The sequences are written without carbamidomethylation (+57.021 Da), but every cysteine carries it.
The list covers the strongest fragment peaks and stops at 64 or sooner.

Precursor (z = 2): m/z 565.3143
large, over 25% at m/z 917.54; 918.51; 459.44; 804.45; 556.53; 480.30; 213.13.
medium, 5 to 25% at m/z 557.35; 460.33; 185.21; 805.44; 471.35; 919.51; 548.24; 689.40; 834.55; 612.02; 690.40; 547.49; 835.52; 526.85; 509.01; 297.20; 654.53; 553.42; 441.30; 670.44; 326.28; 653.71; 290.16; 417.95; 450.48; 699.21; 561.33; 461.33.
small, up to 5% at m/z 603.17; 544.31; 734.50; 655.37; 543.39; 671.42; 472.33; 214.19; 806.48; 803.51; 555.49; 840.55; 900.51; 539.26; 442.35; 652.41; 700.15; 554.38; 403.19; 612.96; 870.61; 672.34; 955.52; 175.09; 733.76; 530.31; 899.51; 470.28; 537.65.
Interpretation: IVLDQTGIDR
Assignment confidence: confident
Mods: none | Formula: C48H84N14O17 | Matched intensity: 61% | Residues whose order the peaks leave open: none
Fragment matches: 175.09 -> y1 | 185.21 -> a2 | 213.13 -> b2 | 290.16 -> y2 | 326.28 -> b3 | 403.19 -> y3 | 441.30 -> b4 | 459.44 -> y8++ | 460.33 -> y4 | 461.33 -> y4 isotope | 509.01 -> y9++ | 543.39 -> y5-H2O | 544.31 -> y5-NH3 | 556.53 -> precursor-H2O++ | 561.33 -> y5 | 652.41 -> b6-H2O | 670.44 -> b6 | 689.40 -> y6 | 804.45 -> y7 | 805.44 -> y7 isotope | 840.55 -> b8 | 899.51 -> y8-H2O | 900.51 -> y8-NH3 | 917.54 -> y8 | 918.51 -> y8 isotope | 955.52 -> b9

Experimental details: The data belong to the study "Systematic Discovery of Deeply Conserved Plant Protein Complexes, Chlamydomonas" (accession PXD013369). The sample comes from Chlamydomonas reinhardtii. Experimental condition: run type: fraction series; strain: UTEX 2337 (cell wall-less); material: whole cells; extract: nuclear extract (CelLytic PN kit); method: size exclusion fractionation (BioSep-SEC-s4000), Orbitrap Fusion; fraction: 27. Peptides were generated by digestion with trypsin. Fragments were measured at unit resolution, so match them within 0.5 m/z.